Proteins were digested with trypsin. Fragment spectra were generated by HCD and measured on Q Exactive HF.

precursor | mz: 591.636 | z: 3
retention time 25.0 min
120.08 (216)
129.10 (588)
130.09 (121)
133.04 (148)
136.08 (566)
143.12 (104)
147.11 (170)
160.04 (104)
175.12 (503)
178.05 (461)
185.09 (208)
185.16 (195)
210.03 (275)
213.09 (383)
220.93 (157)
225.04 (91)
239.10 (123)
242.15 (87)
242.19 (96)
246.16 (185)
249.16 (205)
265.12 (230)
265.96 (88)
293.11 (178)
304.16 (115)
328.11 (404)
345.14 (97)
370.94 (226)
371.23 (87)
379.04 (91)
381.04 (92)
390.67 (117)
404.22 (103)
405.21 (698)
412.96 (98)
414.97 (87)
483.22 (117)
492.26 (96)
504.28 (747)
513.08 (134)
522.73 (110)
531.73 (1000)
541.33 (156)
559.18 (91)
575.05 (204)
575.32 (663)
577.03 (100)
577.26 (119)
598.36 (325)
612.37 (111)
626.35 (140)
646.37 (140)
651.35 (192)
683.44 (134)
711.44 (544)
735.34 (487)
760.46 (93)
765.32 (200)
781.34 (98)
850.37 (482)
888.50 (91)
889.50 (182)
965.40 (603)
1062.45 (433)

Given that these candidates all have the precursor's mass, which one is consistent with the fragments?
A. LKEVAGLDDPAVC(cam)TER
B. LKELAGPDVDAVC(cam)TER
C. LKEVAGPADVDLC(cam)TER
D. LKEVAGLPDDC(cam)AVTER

LKEVAGLPDDC(cam)AVTER, candidate D. Series b and y, matched ions: 11 for A, 8 for B, 7 for C and 15 for D.

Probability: 0.99
Peak assignments:
y9++ 531.73
y4 504.28
y3 405.21
y5 575.32
y8 965.40
b7 711.44
y1 175.12
y6 735.34
y7 850.37
y9 1062.45
internal PDD 328.11
internal PD 213.09
b6 598.36
internal PD-CO 185.09
b5 541.33
imm C(cam) 133.04
a7 683.44
y2 304.16
y9-H2O++ 522.73
b2 242.19
internal PDDC(cam)A 559.18
internal AGL 242.15
b3 371.23